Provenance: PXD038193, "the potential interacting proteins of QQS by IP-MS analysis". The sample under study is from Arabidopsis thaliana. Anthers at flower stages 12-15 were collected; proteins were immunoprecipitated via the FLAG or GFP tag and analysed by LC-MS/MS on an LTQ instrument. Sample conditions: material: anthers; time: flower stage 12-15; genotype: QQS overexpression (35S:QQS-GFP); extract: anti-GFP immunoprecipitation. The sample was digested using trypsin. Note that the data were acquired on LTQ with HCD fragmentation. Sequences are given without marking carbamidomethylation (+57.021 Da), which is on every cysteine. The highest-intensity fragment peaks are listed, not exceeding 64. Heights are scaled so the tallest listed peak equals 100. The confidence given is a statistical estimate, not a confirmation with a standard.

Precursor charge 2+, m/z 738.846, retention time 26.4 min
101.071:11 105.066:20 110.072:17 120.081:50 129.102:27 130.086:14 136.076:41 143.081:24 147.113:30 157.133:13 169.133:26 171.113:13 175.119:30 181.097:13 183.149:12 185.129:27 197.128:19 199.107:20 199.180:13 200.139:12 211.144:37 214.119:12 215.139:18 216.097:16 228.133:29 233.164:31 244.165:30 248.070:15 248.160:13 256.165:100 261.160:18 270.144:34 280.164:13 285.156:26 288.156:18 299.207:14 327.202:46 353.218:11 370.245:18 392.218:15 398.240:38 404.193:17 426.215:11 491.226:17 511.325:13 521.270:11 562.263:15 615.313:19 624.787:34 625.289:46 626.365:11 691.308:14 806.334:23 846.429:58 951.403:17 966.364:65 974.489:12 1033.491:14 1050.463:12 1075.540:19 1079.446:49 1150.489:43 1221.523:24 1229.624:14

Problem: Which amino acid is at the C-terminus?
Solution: Lysine (K).

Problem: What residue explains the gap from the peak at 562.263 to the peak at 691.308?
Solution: That is a gap of 129.045, so it matches glutamate (E) (residue mass 129.043).

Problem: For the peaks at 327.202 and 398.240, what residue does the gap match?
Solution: Gap 71.038: alanine (A), residue mass 71.037.

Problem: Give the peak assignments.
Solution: {"y1-18": 129.102, "y1-17": 130.086, "b2": 143.081, "y1": 147.113, "y2": 244.165, "b3": 256.165, "a4": 299.207, "b4": 327.202, "a5": 370.245, "b5": 398.240, "y3": 404.193, "y4": 491.226, "b6": 511.325, "y5": 562.263, "y6": 691.308, "y7": 806.334, "y8": 966.364, "y9": 1079.446, "y10": 1150.489, "y11": 1221.523}

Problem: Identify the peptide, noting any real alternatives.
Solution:
1. AALAALCDEASCPK	0.99